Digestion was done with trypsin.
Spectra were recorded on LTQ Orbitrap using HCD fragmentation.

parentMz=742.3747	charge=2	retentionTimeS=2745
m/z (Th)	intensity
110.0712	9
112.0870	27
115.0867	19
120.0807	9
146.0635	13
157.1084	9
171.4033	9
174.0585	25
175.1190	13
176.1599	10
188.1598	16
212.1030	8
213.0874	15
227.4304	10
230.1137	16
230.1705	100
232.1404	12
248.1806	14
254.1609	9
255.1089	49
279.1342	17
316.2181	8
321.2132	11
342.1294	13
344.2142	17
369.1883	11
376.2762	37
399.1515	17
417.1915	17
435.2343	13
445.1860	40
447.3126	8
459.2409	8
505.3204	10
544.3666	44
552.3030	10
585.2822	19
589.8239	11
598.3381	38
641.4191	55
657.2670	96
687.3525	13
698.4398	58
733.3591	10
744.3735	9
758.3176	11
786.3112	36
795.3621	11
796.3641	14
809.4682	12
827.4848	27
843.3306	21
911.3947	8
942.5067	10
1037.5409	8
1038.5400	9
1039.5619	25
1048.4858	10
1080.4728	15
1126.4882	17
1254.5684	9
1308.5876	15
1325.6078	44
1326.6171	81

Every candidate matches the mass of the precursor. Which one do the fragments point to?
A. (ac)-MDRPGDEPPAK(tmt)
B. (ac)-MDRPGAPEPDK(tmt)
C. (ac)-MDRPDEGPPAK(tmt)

C fits best. Looking at matched b and y ions, we get 10 for A, 6 for B and 14 for C.

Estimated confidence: 99%
Peak annotations: 376.28 -> y1 | 447.31 -> y2 | 544.37 -> y3 | 641.42 -> y4 | 698.44 -> y5 | 827.48 -> y6 | 942.51 -> y7 | 1039.56 -> y8 | 598.34 -> y9++ | 174.06 -> b1 | 445.19 -> b3 | 657.27 -> b5 | 786.31 -> b6 | 843.33 -> b7 | 809.47 -> y6-H2O | 589.82 -> y9-NH3++ | 146.06 -> a1 | 417.19 -> a3 | 758.32 -> a6 | 213.09 -> internal PD | 254.16 -> internal RP | 342.13 -> internal PDE | 369.19 -> internal DRP | 399.15 -> internal PDEG | 112.09 -> Imm-R-NH3 | 230.17 -> whole tag